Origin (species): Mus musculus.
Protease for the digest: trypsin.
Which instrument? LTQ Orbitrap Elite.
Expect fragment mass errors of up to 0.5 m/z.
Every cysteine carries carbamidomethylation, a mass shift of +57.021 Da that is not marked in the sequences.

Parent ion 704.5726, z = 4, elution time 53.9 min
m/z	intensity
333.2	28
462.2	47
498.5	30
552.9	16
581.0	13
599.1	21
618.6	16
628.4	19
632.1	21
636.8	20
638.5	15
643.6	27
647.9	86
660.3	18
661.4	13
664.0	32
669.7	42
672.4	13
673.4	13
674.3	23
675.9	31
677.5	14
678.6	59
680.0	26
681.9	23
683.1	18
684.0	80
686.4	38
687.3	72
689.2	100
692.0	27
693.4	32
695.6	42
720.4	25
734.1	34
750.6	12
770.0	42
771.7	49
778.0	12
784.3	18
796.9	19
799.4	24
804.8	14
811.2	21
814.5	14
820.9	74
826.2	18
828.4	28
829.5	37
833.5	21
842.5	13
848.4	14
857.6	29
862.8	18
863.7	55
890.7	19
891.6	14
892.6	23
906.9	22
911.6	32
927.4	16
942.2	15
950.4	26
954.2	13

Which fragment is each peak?
y5: 674.3
y14(2+): 828.4
y19(3+): 771.7
b9(2+): 581.0
b11(2+) +PD: 687.3
y16(2+) or b16(2+): 954.2

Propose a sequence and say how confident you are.
#1 VEKFIYENHPDVFSDSSM[+15.9949]DHFQK 0.99